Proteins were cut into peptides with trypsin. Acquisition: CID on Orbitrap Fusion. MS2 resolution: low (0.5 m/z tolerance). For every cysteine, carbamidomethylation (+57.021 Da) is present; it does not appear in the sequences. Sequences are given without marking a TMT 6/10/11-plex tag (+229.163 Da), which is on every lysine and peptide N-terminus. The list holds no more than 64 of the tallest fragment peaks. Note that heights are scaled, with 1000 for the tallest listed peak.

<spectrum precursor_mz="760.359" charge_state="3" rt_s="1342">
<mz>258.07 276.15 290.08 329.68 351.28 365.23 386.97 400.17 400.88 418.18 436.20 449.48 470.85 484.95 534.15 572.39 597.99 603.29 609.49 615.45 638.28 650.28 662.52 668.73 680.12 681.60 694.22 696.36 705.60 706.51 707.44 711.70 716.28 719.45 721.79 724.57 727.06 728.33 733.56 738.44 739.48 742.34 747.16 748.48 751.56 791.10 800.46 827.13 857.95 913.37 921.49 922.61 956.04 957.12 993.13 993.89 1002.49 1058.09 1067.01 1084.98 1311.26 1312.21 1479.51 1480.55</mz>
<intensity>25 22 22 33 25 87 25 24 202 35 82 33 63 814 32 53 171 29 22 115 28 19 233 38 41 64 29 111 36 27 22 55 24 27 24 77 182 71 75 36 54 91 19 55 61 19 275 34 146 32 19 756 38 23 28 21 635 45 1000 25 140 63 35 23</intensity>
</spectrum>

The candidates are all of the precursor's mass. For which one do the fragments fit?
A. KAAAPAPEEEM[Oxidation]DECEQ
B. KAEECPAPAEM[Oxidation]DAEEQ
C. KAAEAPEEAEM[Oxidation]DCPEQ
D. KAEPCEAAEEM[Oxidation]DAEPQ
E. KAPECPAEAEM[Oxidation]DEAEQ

A
A count of matched b and y ions gives 21 for A, 6 for B, 5 for C, 3 for D and 6 for E.

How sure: very strong, 99%
Peak assignments:
| m/z | ion |
|---|---|
| 1067.01 | b15^2 |
| 484.95 | b6^2 |
| 922.61 | b13^2 |
| 1002.49 | b14^2 |
| 800.46 | b4 or b11^2 |
| 662.52 | b9^2 |
| 400.88 | b4^2 |
| 727.06 | b10^2 |
| 597.99 | b8^2 |
| 857.95 | b12^2 |
| 1311.26 | y10 |
| 365.23 | b3^2 |
| 436.20 | y3 |
| 1312.21 | y10 M+1 |
| 680.12 | y5 |
| 1479.51 | y12 |
| 827.13 | y6 |
| 449.48 | b5^2 |
| 329.68 | b2^2 |
| 258.07 | y2-H2O |
| 1480.55 | y12 M+1 |
| 276.15 | y2 |